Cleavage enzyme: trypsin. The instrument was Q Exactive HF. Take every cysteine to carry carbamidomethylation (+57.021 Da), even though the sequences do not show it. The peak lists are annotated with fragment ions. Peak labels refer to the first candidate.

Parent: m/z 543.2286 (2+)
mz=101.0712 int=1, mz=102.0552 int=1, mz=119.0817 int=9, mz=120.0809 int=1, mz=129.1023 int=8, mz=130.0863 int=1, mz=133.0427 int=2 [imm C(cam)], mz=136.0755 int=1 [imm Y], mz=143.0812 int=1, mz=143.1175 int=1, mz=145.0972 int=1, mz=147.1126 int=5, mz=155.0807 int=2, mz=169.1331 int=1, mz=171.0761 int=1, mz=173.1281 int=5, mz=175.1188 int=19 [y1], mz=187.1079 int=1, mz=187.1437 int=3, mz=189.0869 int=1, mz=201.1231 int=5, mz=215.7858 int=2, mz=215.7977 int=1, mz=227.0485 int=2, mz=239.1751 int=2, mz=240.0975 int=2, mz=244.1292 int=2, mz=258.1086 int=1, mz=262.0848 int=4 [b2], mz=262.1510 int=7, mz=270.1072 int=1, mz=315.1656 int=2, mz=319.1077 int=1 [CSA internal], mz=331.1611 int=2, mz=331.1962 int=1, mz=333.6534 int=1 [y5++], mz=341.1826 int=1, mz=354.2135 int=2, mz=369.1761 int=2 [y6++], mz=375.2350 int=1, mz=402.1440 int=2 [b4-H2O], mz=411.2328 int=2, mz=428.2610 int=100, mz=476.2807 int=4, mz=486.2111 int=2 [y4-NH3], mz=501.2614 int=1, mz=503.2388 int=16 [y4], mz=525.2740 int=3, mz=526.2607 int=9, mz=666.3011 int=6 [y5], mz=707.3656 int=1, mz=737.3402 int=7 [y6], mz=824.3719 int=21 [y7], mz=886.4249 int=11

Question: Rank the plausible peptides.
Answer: TCSAYPACR, near certain

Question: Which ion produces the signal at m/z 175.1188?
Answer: m/z 175.1188: y1, the last residue (R), charge 1+.